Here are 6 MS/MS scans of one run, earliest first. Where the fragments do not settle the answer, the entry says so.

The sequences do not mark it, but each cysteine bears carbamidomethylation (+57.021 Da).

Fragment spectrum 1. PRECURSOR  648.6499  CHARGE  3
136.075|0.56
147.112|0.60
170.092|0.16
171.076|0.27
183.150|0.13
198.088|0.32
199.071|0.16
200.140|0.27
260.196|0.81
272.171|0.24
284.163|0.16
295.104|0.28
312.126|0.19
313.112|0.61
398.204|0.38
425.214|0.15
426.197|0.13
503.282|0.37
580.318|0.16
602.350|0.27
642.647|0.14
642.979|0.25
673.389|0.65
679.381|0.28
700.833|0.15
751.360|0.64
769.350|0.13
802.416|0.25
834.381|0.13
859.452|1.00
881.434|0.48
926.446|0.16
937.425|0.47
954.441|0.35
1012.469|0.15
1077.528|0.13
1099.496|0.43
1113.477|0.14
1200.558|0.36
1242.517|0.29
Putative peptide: QSNITSLTSMGEAVNELK + a sodium ion in place of a proton (+21.982 Da) (site open)
Match probability: 90%
Also possible: none
Observed mass: 1942.928 Da
Identified fragments: 147.112 y1 | 198.088 b2-H2O | 199.071 b2-NH3 | 260.196 y2 | 312.126 b3-H2O | 313.112 b3-NH3 | 425.214 b4-H2O | 426.197 b4-NH3 | 503.282 y4 | 602.350 y5 | 642.647 parent-H2O 3+ | 642.979 parent-NH3 3+ | 673.389 y6 | 700.833 y13 2+ | 751.360 y14 2+ | 881.434 y8 | 1012.469 y9 | 1099.496 y10 | 1200.558 y11

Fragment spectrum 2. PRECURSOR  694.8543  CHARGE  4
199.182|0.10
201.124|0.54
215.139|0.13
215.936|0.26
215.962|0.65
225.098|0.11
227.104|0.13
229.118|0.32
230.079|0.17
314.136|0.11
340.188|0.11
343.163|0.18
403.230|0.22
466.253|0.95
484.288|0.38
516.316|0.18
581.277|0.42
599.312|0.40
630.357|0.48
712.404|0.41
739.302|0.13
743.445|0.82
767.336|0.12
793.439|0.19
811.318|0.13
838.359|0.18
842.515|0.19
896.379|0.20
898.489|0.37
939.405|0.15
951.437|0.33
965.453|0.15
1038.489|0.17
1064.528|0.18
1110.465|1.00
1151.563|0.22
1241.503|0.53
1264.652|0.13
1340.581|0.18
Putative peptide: SLVEEEHDVILIEENESVLN[Deamidated]HVTK
Match probability: 90%
Also possible: none
Error: +2.4 ppm | Share of listed intensity explained: 24% | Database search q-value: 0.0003 | Observed mass: 2775.388 Da
Identified fragments: 201.124 b2 | 484.288 y4 | 599.312 y5 | 712.404 y6 | 898.489 y8 | 939.405 b8 | 1038.489 b9 | 1151.563 b10 | 1264.652 b11

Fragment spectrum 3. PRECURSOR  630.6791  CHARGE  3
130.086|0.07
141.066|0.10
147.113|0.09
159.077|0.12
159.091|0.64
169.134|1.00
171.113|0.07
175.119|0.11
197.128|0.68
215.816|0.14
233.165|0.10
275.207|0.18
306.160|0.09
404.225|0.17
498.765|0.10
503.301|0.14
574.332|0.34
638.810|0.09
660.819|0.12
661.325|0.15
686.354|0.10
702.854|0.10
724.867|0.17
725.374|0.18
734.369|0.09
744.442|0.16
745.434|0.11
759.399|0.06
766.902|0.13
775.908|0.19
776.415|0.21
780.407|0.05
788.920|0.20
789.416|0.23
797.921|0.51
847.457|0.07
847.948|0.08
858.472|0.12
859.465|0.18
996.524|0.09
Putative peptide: VPVPTGSVTELVAVLDKK plus a calcium ion in place of two protons (+37.947 Da), site not determined
Match probability: 40%
Also possible: something unlisted - 60%
Observed mass: 1889.015 Da
Identified fragments: 130.086 y1-NH3 | 141.066 int TG-H2O | 147.113 y1 | 159.077 int TG | 169.134 a2 | 171.113 int VA | 197.128 b2 | 275.207 y2 | 788.920 y15-H2O 2+ | 789.416 y15-NH3 2+ | 797.921 y15 2+ | 847.457 y16 2+

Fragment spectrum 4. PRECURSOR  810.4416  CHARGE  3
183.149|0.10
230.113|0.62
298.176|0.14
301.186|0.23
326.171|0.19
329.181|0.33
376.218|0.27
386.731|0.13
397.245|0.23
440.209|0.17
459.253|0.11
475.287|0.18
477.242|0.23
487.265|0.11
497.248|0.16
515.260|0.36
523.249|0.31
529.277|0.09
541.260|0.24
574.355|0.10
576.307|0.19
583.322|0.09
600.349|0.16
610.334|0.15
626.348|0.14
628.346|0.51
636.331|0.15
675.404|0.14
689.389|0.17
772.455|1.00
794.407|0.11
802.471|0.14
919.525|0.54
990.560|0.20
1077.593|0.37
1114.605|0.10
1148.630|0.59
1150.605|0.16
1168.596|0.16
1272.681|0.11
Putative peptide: no confident match
Observed mass: 2428.303 Da

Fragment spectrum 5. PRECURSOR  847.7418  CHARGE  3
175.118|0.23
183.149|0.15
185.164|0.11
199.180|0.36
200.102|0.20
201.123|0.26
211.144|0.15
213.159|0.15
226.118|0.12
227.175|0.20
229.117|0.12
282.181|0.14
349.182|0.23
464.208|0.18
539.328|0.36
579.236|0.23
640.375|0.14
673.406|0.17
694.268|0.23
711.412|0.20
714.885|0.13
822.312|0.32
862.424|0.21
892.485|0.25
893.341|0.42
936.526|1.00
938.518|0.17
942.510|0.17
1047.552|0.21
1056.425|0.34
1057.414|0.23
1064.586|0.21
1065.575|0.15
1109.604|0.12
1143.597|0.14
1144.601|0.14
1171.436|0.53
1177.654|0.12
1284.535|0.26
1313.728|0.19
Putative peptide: SLAQYLDAPIAIIDYAQDDDSSR via the M+1 peak
Match probability: 99%
Also possible: none
Share of listed intensity explained: 37% | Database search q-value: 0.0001 | Observed mass: 2540.204 Da (M+1 peak)
Identified fragments: 175.118 y1 | 201.123 b2 | 282.181 int API | 349.182 y3 | 464.208 y4 | 579.236 y5 | 694.268 y6 | 822.312 y7 | 862.424 b8 | 1056.425 y9 | 1143.597 b11 | 1144.601 b11 13C | 1171.436 y10 | 1284.535 y11

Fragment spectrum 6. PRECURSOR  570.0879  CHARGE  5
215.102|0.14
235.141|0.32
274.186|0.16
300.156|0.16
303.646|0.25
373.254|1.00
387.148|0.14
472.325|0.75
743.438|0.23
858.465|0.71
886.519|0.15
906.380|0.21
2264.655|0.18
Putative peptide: VFNSEEEAIEAVLNDDIVDGDVVVVR via the M+1 peak
Match probability: 55%
Also possible: something unlisted - 45%
Observed mass: 2845.403 Da (M+1 peak)
Identified fragments: 215.102 int VD | 274.186 y2 | 300.156 int EAV | 373.254 y3 | 387.148 int VDGD | 472.325 y4 | 743.438 y7 | 858.465 y8 | 906.380 b8

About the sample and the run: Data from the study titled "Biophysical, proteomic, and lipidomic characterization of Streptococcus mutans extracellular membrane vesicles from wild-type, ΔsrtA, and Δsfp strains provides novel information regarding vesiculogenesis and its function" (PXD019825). The biological material was derived from Streptococcus mutans serotype C. Recorded for this sample: material: cytoplasmic membrane; medium: Terleckyj defined medium; genotype: srtA deletion. The sample was digested using trypsin. Recorded on Q Exactive HF.